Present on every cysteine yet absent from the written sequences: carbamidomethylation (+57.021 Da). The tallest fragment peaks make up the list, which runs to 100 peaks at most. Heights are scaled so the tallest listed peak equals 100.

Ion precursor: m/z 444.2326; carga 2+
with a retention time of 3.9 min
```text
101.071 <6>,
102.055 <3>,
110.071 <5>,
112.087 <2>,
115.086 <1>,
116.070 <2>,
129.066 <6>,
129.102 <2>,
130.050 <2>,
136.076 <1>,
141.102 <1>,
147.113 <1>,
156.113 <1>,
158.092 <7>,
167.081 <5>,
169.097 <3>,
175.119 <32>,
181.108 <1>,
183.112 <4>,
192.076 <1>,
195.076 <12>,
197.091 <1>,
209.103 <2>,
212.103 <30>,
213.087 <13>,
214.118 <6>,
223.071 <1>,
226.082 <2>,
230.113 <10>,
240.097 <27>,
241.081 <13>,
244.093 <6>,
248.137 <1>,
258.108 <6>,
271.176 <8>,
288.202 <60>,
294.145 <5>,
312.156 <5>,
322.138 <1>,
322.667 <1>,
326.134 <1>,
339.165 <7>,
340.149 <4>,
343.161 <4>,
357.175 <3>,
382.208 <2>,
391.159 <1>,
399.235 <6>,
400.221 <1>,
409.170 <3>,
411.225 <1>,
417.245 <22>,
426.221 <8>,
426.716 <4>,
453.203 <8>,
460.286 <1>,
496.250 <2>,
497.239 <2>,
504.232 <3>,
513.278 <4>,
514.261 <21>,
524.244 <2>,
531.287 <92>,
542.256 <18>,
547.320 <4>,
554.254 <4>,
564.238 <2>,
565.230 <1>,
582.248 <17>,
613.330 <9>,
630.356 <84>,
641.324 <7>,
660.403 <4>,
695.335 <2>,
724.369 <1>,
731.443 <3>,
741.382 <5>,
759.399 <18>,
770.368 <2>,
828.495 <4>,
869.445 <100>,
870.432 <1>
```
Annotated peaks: y1 at 175.12, y2 at 288.20, y3 at 417.25, y4 at 531.29, y5 at 630.36, y6 at 759.40, b2 at 258.11, b3 at 357.18, y1-NH3 at 158.09, y2-NH3 at 271.18, y3-H2O at 399.24, y3-NH3 at 400.22, y4-H2O at 513.28, y4-NH3 at 514.26, y5-NH3 at 613.33, y6-H2O at 741.38, b2-H2O at 240.10, b2-NH3 at 241.08, b3-H2O at 339.17, b3-NH3 at 340.15, b4-H2O at 453.20, b5-H2O at 582.25, b6-H2O at 695.34, a1 at 101.07, a2 at 230.11, internal VN at 214.12, internal NE-H2O at 226.08, internal NE at 244.09, internal EVN at 343.16, imm E at 102.06, imm R-NH3 at 112.09
Best match: QEVNELR, probability 99%
PTMs: none | Formula: C36H62N12O14 | Calculated mass: 886.4508 Da | Precursor error: -0.2 ppm | Intensity explained: 63% | Observed mass: 886.451 Da | Order taken from the database: none

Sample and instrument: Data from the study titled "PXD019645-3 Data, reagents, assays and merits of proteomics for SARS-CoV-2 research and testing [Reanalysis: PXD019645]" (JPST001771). Cell lysates digested, peptides fractionated into many fractions (possibly stable isotope labelled), analysed by LC-MS/MS on an Orbitrap Fusion Lumos; reanalysed with MaxQuant. The digesting enzyme was trypsin. Which instrument? Orbitrap Fusion Lumos.